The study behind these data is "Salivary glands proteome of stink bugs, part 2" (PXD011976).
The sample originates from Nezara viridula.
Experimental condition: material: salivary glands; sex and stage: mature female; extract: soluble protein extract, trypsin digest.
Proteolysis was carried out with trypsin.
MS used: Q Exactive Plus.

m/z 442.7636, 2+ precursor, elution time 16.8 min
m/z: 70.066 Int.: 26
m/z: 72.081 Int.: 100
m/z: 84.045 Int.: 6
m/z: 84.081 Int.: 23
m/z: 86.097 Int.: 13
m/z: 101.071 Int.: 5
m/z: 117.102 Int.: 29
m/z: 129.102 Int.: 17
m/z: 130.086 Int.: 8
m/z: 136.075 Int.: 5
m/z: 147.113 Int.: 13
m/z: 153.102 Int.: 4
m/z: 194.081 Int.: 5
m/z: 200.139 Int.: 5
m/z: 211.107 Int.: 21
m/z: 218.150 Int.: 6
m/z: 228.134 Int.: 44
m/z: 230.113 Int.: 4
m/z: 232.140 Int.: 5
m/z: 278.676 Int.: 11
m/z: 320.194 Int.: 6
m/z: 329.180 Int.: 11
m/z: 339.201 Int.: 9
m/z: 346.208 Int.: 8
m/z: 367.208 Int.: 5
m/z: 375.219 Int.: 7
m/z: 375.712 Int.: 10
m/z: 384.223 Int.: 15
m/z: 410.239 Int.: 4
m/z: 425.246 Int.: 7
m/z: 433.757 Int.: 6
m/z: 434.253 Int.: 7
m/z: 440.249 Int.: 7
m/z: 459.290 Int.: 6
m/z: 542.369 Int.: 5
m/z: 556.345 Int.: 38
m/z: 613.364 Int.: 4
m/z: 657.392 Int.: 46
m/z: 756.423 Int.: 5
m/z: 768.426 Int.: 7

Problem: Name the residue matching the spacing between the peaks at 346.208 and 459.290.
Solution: The observed gap, 113.082, agrees with the residue mass of leucine or isoleucine (L/I), 113.084.

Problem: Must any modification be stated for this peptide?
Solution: No.

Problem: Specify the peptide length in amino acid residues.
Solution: 8 residues in total.

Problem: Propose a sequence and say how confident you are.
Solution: VQTPLQAK 99%

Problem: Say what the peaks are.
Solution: 147.113 = y1 | 218.150 = y2 | 346.208 = y3 | 459.290 = y4 | 556.345 = y5 | 278.676 = y5++ | 657.392 = y6 | 228.134 = b2 | 329.180 = b3 | 129.102 = y1-H2O | 130.086 = y1-NH3 | 320.194 = y6-H2O++ | 768.426 = y7-NH3 | 384.223 = y7-H2O++ | 211.107 = b2-NH3 | 200.139 = a2 | 433.757 = precursor-H2O++ | 434.253 = precursor-NH3++ | 230.113 = int. QT | 339.201 = int. PLQ | 410.239 = int. PLQA | 440.249 = int. QTPL | 70.066 = imm. P | 72.081 = imm. V | 84.045 = imm. Q-NH3 | 84.081 = imm. K-NH3 | 86.097 = imm. L/I | 101.071 = imm. Q

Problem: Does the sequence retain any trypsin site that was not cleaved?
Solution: Zero.